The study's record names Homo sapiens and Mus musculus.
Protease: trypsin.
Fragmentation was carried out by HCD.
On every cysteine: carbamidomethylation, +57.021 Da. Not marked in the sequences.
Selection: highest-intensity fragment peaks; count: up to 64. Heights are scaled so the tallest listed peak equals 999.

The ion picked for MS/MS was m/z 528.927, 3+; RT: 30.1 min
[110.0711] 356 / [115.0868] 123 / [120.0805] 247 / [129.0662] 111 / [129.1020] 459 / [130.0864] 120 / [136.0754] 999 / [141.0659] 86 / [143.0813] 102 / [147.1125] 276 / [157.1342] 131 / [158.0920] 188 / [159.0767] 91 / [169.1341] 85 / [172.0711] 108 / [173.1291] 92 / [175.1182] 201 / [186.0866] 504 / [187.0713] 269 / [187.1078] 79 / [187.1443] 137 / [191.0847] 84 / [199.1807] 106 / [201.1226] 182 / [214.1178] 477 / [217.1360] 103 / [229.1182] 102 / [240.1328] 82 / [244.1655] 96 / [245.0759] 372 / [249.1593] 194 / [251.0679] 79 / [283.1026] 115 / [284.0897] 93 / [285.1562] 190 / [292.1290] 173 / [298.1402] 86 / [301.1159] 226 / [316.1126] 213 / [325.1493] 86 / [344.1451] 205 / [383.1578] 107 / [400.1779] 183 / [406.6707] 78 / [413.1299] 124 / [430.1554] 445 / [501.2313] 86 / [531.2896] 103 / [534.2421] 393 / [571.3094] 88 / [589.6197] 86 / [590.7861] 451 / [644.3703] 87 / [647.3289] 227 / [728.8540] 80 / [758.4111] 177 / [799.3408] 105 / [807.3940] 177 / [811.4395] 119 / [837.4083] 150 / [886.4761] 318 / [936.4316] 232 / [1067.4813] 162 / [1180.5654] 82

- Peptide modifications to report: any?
  No, none.

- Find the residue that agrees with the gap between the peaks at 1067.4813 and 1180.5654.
  Gap: 113.0841 | Match: leucine or isoleucine (L/I) | Residue mass: 113.0841

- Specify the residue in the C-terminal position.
  Lysine (K)

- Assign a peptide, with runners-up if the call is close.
  GAYLLMESSRSQDK, 0.99

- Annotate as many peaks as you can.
  147.1125 [y1] | 807.3940 [y7] | 936.4316 [y8] | 1067.4813 [y9] | 534.2421 [y9^2] | 1180.5654 [y10] | 590.7861 [y10^2] | 647.3289 [y11^2] | 728.8540 [y12^2] | 129.0662 [b2] | 292.1290 [b3] | 129.1020 [y1-18] | 130.0864 [y1-17] | 136.0754 [imm Y]

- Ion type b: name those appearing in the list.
  b2 and b3.